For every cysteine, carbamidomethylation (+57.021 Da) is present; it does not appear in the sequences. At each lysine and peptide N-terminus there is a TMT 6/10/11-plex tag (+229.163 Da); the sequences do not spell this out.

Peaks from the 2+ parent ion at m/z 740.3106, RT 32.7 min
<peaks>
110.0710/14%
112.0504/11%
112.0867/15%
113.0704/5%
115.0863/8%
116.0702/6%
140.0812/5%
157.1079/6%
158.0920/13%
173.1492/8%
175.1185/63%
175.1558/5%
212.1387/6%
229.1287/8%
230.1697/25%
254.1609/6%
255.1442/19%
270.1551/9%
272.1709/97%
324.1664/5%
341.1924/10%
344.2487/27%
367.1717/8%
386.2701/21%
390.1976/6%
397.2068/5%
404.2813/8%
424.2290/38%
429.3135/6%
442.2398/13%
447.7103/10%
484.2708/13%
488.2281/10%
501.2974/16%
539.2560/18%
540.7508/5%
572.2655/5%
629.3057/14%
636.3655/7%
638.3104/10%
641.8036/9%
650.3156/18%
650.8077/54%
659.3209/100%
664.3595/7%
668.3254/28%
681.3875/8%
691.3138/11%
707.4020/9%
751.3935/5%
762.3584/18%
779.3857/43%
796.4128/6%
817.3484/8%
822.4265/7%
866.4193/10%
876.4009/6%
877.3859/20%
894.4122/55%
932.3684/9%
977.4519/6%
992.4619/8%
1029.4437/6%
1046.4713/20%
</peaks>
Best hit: RDYDDM[+15.9949]S[+79.9663]PR, almost certain
Chemical formula: C54[13C]4H92N16[15N]O24PS | Calculated mass: 1478.6064 Da | Intensity explained: 49% | Backbone bonds with an ion: 7 of 8 | Source protein: Heterogeneous nuclear ribonucleoprotein K (HNRNPK, P61978) | Position in protein: 278-286 | Protein's organism: Homo sapiens | Neutral mass: 1478.607 Da
Assigned peaks:
112.0867: immonium R-NH3
157.1079: y1-H2O
158.0920: y1-NH3
175.1185: y1
230.1697: intact tag
254.1609: y2-H2O
255.1442: y2-NH3
272.1709: y2
341.1924: y3-H3PO4
386.2701: b1
390.1976: b4++
447.7103: b5++
484.2708: b2-NH3
488.2281: y4-H3PO4
501.2974: b2
636.3655: a3
664.3595: b3
691.3138: p-H3PO4++
751.3935: a4
762.3584: b4-NH3
779.3857: b4
866.4193: a5
876.4009: b5-H2O
877.3859: b5-NH3
894.4122: b5
977.4519: b6-CH4SO

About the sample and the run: The sample derives from Homo sapiens. The sample: material: biliary tract cancer cells; strain: KKU-100; time: 15 min; extract: Fe(III)-IMAC phosphopeptide enrichment. For digestion, trypsin was used. Which instrument? Q Exactive.